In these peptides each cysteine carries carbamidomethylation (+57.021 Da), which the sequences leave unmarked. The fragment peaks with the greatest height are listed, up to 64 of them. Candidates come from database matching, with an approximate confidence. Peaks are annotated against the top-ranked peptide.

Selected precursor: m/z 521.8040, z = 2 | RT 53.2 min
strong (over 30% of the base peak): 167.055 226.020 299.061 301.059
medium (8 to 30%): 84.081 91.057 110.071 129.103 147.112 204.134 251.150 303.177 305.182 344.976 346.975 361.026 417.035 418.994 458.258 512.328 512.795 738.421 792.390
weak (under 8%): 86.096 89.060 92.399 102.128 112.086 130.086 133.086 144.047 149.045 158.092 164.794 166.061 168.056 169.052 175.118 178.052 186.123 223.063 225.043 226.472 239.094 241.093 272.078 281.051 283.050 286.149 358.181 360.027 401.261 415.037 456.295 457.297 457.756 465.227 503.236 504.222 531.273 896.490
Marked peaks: 147.112 -> y1, 204.134 -> y2, 305.182 -> y3, 531.273 -> y5, 512.328 -> b4, 738.421 -> b6, 896.490 -> b8, 129.103 -> y1-H2O, 130.086 -> y1-NH3, 186.123 -> y2-H2O, 512.795 -> precursor-H2O++, 84.081 -> immonium K-NH3, 86.096 -> immonium L/I, 112.086 -> immonium R-NH3
Assignment: RLNKPETGK
Posterior probability: 90%
PTMs: none; Elemental formula: C44H79N15O14; Theoretical neutral mass: 1041.5931 Da; Precursor mass error: +0.3 ppm; Explained intensity: 19%; Bonds covered: 4 of 8; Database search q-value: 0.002; Neutral mass: 1041.593 Da

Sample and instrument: Experimental condition: organism: Helicobacter pylori. Enzyme: trypsin.